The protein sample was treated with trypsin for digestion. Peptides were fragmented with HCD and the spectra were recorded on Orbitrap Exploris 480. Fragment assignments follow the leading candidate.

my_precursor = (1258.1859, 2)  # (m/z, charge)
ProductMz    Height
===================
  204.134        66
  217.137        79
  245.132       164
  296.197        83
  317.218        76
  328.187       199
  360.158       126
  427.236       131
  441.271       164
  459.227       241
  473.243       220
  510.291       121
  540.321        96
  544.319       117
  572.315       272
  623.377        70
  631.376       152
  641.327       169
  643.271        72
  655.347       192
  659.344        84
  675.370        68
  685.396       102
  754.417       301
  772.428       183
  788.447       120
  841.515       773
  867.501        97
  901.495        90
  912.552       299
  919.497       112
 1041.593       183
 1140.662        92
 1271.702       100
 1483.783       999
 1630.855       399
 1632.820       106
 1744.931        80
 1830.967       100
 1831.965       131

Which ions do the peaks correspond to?
| m/z | ion |
|---|---|
| 204.134 | y2 |
| 217.137 | a2 |
| 245.132 | b2 |
| 317.218 | y3 |
| 328.187 | IDV internal |
| 360.158 | MID internal |
| 441.271 | IDVL internal |
| 459.227 | MIDV internal |
| 473.243 | b4 |
| 544.319 | a5 |
| 572.315 | b5 |
| 631.376 | y7 |
| 643.271 | PDMVEA internal |
| 685.396 | b6 |
| 754.417 | b7-H2O |
| 772.428 | b7 |
| 841.515 | y9 |
| 867.501 | b8-H2O |
| 912.552 | y10 |
| 1041.593 | y11 |
| 1140.662 | y12 |
| 1271.702 | y13 |
| 1483.783 | y15 |
| 1630.855 | y16 |
| 1830.967 | y18 |
| 1831.965 | y18 M+1 |

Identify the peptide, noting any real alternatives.
LMIDVLSLFPDMVEAPLGGSILGK (99%)